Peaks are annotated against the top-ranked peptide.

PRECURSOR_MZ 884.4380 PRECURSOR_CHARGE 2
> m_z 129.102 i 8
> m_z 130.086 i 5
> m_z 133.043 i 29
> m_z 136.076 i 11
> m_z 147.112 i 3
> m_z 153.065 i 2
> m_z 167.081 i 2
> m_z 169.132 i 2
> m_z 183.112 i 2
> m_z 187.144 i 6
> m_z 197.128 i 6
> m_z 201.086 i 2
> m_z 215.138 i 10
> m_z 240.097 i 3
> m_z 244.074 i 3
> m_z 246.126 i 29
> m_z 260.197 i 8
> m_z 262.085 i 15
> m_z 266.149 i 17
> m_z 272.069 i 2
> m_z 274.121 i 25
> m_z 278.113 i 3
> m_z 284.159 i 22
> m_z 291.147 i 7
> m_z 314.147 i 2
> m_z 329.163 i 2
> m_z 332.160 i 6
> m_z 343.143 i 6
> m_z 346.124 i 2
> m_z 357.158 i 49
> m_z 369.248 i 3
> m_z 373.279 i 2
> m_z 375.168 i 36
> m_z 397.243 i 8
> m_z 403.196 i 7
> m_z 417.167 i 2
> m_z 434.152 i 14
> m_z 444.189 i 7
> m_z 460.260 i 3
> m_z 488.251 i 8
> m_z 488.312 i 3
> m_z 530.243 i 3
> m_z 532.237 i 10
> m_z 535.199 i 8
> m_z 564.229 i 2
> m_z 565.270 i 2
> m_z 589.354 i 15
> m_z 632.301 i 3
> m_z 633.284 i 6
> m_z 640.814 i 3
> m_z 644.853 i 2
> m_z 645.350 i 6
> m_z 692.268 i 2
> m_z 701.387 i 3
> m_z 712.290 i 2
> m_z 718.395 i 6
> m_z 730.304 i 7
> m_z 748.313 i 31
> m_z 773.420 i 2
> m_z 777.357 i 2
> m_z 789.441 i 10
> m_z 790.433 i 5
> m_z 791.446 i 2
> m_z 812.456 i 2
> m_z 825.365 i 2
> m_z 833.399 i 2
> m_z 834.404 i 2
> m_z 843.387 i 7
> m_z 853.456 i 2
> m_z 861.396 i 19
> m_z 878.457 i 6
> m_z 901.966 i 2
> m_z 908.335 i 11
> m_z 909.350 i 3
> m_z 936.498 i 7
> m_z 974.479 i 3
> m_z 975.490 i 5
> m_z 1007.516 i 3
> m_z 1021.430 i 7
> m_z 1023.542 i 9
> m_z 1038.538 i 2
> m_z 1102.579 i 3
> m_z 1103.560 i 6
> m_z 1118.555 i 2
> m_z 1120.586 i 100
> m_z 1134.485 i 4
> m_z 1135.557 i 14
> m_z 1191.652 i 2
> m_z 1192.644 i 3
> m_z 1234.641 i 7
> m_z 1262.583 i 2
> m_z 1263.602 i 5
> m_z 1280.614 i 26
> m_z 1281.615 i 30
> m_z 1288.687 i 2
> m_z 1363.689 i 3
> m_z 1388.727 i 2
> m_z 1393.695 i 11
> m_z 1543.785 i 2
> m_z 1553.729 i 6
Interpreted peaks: nothing assigned
Sequences that fit: unassigned

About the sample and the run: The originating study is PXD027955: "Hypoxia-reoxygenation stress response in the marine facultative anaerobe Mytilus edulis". Sample species: Mytilus edulis. Sample details: material: digestive gland mitochondria; extract: phosphoprotein enrichment; treatment: hypoxia-reoxygenation (10 min anoxia, 15 min reoxygenation). Proteolysis was carried out with trypsin. The experiment used Q Exactive as its mass spectrometer.